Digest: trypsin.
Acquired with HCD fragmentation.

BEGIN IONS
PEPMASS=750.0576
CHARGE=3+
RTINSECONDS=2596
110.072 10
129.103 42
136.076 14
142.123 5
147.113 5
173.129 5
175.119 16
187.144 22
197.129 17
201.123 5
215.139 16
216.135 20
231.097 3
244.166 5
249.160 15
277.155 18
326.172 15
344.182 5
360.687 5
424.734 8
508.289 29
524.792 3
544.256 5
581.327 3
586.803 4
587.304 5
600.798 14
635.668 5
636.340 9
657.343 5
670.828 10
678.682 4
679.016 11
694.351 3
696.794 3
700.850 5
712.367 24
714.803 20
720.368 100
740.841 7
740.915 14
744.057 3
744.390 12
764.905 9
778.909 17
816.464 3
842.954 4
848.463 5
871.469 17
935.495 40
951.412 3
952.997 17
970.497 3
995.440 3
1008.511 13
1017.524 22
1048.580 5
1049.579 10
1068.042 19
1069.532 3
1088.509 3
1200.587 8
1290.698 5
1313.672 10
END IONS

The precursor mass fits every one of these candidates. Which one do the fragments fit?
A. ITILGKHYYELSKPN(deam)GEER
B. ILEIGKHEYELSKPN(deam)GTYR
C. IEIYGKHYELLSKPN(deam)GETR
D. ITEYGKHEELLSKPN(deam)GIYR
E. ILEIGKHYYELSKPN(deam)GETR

D, i.e. ITEYGKHEELLSKPN(deam)GIYR.

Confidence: 0.99
Matched peaks:
110.072 → imm. H
136.076 → imm. Y
173.129 → internal LS-CO
175.119 → y1
187.144 → a2
197.129 → b2-H2O
201.123 → internal LS
215.139 → b2
216.135 → internal SK
231.097 → internal TE
249.160 → internal IY-CO
277.155 → internal IY
326.172 → b3-H2O
344.182 → b3
360.687 → y6 2+
424.734 → y7 2+
508.289 → y4
524.792 → y9 2+
544.256 → b9 2+
600.798 → b10 2+
635.668 → y16 3+
657.343 → b11 2+
678.682 → y17 3+
700.850 → b12 2+
712.367 → y18 3+
720.368 → y6
744.057 → prec-H2O 3+
744.390 → prec-NH3 3+
764.905 → b13 2+
778.909 → y13 2+
842.954 → y14 2+
848.463 → y7
871.469 → y15 2+
935.495 → y8
952.997 → y16 2+
1008.511 → y17-H2O 2+
1017.524 → y17 2+
1048.580 → y9
1068.042 → y18 2+
1200.587 → b10
1290.698 → y11
1313.672 → b11